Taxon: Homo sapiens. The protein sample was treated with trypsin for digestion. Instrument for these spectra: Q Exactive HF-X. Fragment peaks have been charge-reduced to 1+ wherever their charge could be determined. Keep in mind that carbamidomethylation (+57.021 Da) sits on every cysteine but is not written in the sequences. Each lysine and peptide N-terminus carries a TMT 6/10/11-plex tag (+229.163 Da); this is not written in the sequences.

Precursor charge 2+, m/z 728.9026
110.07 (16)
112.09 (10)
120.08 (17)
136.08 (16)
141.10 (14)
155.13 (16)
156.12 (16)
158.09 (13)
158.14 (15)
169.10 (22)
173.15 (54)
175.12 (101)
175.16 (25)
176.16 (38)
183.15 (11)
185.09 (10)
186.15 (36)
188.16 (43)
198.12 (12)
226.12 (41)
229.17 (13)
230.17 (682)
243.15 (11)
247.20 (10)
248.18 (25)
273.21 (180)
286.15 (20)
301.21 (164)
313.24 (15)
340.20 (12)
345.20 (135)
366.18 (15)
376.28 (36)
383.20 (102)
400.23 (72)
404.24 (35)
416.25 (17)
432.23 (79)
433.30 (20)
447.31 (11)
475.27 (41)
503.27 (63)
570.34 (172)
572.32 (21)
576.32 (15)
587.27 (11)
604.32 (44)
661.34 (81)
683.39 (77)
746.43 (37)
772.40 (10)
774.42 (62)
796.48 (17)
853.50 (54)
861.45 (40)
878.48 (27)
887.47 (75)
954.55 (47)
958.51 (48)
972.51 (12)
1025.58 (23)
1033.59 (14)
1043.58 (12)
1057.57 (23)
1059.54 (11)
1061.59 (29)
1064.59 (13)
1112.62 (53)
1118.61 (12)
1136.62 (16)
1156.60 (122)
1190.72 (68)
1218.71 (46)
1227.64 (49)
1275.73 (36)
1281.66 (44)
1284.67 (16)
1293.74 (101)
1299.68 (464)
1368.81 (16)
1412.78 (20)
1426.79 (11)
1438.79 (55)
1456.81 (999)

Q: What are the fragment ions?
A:
m/z 175.12: y1 +R
m/z 400.23: y3 +PQ
m/z 570.34: y5 +AV
m/z 772.40: y7 +SD
m/z 972.51: y9 +SL
m/z 1059.54: y10 +S
m/z 1156.60: y11 +P
m/z 301.21: b1 +A
m/z 572.32: b4 +PSS
m/z 887.47: b7 +LSD
m/z 958.51: b8 +A
m/z 1057.57: b9 +V
m/z 158.09: y1-NH3
m/z 286.15: y2-NH3
m/z 383.20: y3-NH3
m/z 1136.62: b10-H2O
m/z 273.21: a1
m/z 1456.81: p
m/z 587.27: int PSSLSD
m/z 112.09: imm. R-NH3
m/z 230.17: cleaved tag

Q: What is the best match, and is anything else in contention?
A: APSSLSDAVPQR (prob. 0.99)

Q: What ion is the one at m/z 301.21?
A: At m/z 301.21: b1, corresponding to the first residue (A), charge 1+.